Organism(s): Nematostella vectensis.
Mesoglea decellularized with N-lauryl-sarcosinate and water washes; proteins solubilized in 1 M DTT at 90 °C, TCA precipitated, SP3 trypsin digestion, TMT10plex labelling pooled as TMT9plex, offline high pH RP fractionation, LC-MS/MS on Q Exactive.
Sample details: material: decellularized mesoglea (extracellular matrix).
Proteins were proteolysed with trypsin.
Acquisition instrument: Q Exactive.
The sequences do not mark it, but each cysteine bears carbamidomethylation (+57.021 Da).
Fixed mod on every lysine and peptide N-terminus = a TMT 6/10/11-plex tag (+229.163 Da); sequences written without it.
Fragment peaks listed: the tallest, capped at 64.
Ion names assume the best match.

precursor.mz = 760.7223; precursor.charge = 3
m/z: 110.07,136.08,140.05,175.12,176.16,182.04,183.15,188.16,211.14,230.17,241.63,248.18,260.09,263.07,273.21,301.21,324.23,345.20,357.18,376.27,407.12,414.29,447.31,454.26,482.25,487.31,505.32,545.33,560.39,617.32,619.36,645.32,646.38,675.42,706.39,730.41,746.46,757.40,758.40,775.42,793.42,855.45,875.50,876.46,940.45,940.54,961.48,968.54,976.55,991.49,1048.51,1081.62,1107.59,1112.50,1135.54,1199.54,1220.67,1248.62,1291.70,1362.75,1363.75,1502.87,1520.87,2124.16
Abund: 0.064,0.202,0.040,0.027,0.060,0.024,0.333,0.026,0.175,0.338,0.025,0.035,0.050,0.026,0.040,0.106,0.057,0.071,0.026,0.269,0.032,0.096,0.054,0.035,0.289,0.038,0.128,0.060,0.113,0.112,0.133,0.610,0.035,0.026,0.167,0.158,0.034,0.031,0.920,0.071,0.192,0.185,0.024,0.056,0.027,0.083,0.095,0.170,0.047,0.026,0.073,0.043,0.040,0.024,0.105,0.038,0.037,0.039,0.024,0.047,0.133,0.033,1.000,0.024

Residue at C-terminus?
K (lysine).

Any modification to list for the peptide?
Yes, the peptide carries oxidation on M11.

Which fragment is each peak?
m/z 110.07: immonium H
m/z 136.08: immonium Y
m/z 183.15: internal LP-CO
m/z 211.14: internal LP
m/z 230.17: whole tag
m/z 241.63: b2^2
m/z 260.09: internal SGD
m/z 263.07: internal DM[Oxidation]
m/z 324.23: internal LPI
m/z 345.20: b1
m/z 376.27: y1
m/z 407.12: internal SGDM[Oxidation]
m/z 454.26: a2
m/z 482.25: b2
m/z 487.31: y2-H2O
m/z 505.32: y2
m/z 617.32: a3
m/z 619.36: y3
m/z 645.32: b3
m/z 706.39: y4
m/z 730.41: a4
m/z 758.40: b4
m/z 775.42: y5-H2O
m/z 793.42: y5
m/z 855.45: b5
m/z 876.46: y6-CH4SO
m/z 940.45: y6
m/z 940.54: a6
m/z 968.54: b6
m/z 991.49: y7-CH4SO
m/z 1048.51: y8-CH4SO
m/z 1081.62: b7
m/z 1112.50: y8
m/z 1135.54: y9-CH4SO
m/z 1199.54: y9
m/z 1248.62: y10-CH4SO

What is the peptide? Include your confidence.
#1 DHYLPILSGDM[Oxidation]SSNEK (99%)

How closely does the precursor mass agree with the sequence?
Theory gives m/z 760.7243; the error is then -2.6 ppm.